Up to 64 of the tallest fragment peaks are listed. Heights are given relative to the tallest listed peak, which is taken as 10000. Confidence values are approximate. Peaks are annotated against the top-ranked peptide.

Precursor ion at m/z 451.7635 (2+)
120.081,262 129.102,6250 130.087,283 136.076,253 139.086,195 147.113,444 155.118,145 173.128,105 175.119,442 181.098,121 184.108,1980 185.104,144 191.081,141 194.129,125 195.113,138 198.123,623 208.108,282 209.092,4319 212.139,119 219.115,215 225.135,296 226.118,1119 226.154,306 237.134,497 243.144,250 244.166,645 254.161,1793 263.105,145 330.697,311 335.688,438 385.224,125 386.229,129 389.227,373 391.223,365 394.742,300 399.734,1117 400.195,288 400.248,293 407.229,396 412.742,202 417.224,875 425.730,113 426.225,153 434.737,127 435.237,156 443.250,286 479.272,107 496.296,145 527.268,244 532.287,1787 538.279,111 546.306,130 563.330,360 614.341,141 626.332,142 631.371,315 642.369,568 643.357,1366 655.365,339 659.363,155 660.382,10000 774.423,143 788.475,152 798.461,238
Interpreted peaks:
129.102: y1-H2O
130.087: y1-NH3
136.076: Imm-Y
147.113: y1
225.135: b2-H2O
226.118: b2-NH3
226.154: y2-H2O
243.144: b2
244.166: y2
330.697: y5²⁺
386.229: y6-NH3²⁺
394.742: y6²⁺
407.229: y3
417.224: PRY internal
443.250: precursor-NH3²⁺
479.272: b4-NH3
496.296: b4
546.306: y4-NH3
563.330: y4
631.371: a5
643.357: y5-NH3
659.363: b5
660.382: y5
788.475: y6
Assignment: NKPRYPK
Conf.: firm
Other contenders: none found
Mods: none | Molecular formula: C41H67N13O10 | Calculated monoisotopic mass: 901.5134 Da | Precursor mass error: -1.0 ppm | Matched intensity: 56% | Measured neutral mass: 901.512 Da | Residues the ladder does not order: none

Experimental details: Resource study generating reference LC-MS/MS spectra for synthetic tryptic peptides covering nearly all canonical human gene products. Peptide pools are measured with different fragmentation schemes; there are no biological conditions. Note that fragmentation was by HCD. Origin: chemical peptide synthesis.